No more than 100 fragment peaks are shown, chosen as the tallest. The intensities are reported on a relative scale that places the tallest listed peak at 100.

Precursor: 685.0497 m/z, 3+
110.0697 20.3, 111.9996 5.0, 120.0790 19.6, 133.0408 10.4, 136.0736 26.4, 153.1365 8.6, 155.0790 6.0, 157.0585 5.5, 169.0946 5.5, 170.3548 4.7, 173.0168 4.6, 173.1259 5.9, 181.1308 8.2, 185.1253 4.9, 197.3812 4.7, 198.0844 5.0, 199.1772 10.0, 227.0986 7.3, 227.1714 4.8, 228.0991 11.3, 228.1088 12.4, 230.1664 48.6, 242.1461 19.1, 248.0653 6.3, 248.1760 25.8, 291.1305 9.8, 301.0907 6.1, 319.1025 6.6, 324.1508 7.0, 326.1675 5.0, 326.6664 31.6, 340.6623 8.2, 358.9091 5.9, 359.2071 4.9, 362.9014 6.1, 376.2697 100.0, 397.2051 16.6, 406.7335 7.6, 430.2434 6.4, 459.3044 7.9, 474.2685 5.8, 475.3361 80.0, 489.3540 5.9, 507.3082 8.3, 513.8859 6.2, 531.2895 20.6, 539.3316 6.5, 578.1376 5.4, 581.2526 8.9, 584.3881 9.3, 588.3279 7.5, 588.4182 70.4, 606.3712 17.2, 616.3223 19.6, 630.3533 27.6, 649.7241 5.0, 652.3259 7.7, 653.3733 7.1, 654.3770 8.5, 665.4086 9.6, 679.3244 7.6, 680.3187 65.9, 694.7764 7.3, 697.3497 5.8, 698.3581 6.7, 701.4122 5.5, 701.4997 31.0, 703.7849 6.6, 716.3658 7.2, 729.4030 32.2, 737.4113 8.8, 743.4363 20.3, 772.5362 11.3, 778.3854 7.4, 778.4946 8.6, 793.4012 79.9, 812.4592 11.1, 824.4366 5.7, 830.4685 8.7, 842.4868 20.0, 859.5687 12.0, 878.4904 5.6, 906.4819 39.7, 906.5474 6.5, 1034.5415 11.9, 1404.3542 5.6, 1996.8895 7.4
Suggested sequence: (+229.16)-M(+15.99)M(+15.99)GVLLQC(+57.02)SAILVK(+229.16) (confidence 0.99)
Elemental formula: C84[13C]8H163N19[15N]2O24S3; Share of listed intensity explained: 51%; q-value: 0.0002; Protein match: Glutamate decarboxylase 1 (Gad1, P48318); Position in protein: 405-418; Species: Mus musculus; Residues whose order the peaks leave open: M1-G3
Marked peaks: 133.0408 = imm(C(cam)), 230.1664 = whole tag, 301.0907 = internal C(+57.02)SA-H2O, 319.1025 = internal C(+57.02)SA, 376.2697 = y1, 475.3361 = y2, 581.2526 = b3, 588.4182 = y3, 616.3223 = b4-CH4SO, 652.3259 = a4, 680.3187 = b4, 701.4997 = y4, 729.4030 = b5-CH4SO, 772.5362 = y5, 793.4012 = b5, 842.4868 = b6-CH4SO, 859.5687 = y6, 878.4904 = a6, 906.4819 = b6, 1034.5415 = b7

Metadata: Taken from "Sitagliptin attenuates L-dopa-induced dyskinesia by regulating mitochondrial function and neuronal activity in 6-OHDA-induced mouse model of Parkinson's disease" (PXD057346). The origin of the sample is Mus musculus. The sample: run type: fraction series; material: striatum; mixed conditions: vehicle + L-dopa and sitagliptin + L-dopa; fraction: fraction 05. The peptides result from digestion with trypsin. Instrument used: Orbitrap Exploris 240. Fragmentation used: HCD.